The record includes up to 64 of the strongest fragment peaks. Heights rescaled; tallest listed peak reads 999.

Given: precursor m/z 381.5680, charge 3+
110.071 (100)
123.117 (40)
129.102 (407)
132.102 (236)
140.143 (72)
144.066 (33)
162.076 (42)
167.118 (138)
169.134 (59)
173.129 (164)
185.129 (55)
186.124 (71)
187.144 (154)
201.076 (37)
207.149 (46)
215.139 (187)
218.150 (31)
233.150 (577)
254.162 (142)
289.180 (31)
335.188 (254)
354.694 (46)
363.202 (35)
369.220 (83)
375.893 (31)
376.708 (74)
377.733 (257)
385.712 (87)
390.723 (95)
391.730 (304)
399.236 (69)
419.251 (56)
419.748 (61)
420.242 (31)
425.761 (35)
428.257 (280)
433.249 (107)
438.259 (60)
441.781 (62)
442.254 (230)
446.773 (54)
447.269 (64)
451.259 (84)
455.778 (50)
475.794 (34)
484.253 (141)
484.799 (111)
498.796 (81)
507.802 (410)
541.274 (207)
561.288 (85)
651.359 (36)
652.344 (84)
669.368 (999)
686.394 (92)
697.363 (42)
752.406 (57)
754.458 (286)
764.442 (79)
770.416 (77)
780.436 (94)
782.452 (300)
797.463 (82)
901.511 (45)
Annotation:
132.10	y1 +L
233.15	y2 +T
507.80	y9(2+)
669.37	b6
335.19	b6(2+)
797.46	b7 +K
399.24	b7(2+)
455.78	b8(2+) +I
215.14	y2-H2O
498.80	y9-H2O(2+)
651.36	b6-H2O
652.34	b6-NH3
780.44	b7-NH3
390.72	b7-NH3(2+)
446.77	b8-H2O(2+)
447.27	b8-NH3(2+)
375.89	p-NH3(3+)
186.12	internal GK
254.16	internal PR
484.25	internal PRTE
541.27	internal PRTEG
Candidate: KPRTEGKITL
Confidence in the match: 0.99
Modifications: none; Precursor mass error: +0.2 ppm; Bonds covered: 5 of 9; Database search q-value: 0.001; Source protein: Serine/threonine-protein phosphatase 2A regulatory subunit B'' subunit beta (PPP2R3B, Q9Y5P8); Location: 446-455; Species: Homo sapiens; Order taken from the database: P2-G6

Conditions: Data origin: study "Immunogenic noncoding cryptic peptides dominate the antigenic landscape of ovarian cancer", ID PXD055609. Biological source: Homo sapiens. Experimental condition: clinical group: metastatic ovarian cancer; extract: HLA class I immunopeptidome. The workflow contained no protease digestion step. The mass spectrometer used was Orbitrap Eclipse, with HCD as the fragmentation method.